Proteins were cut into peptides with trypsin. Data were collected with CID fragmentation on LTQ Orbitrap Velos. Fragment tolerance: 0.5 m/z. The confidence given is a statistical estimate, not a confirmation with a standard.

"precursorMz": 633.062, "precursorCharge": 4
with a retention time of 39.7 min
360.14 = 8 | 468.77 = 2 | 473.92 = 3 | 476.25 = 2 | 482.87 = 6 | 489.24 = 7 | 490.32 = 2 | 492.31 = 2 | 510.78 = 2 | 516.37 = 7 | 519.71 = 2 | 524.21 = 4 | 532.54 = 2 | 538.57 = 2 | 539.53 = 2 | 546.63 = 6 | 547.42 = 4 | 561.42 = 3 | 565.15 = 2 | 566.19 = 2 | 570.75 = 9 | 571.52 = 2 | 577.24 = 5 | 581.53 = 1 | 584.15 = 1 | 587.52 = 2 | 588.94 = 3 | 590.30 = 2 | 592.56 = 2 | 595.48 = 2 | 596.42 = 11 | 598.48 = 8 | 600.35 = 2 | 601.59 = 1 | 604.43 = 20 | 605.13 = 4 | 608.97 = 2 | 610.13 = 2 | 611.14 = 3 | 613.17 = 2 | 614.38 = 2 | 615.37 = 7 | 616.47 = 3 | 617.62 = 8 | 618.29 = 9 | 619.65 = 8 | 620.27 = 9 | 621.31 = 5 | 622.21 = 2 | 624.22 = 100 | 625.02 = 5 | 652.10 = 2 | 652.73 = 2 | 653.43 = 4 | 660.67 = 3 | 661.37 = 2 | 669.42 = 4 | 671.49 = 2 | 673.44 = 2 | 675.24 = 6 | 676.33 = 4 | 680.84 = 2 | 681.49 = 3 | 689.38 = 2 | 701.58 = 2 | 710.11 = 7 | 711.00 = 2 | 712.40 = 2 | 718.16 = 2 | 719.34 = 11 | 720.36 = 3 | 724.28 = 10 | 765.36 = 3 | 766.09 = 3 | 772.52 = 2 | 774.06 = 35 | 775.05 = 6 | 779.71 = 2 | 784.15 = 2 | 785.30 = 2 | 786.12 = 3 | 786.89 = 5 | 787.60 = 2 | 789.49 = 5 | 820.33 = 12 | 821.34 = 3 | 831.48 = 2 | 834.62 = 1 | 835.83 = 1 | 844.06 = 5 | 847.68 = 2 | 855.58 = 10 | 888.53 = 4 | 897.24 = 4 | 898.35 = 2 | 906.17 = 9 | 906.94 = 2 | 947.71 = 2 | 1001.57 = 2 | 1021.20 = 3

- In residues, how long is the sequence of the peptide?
  It has 21 residues.

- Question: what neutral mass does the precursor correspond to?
  2528.219 Da = 4 × (m/z − 1.00728).

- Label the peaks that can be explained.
  476.25 is b4-H2O; 489.24 is y4; 490.32 is y4 iso1; 570.75 is b14+++; 596.42 is b10++; 604.43 is y10-H2O++ or b15+++; 618.29 is y5; 724.28 is b18+++; 774.06 is b13++; 820.33 is y7; 821.34 is y7 iso1; 855.58 is b14++; 906.17 is b15++

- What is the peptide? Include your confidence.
  DKIHENNLQVINQYTTEEGQR
How sure: 0.99

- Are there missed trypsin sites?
  n = 1; after K2.

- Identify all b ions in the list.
  b10, b13, b14, b15 and b18.

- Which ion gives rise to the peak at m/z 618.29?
  m/z: 618.29 | Ion: y5 | Description: the last 5 residues (EEGQR), charge 1+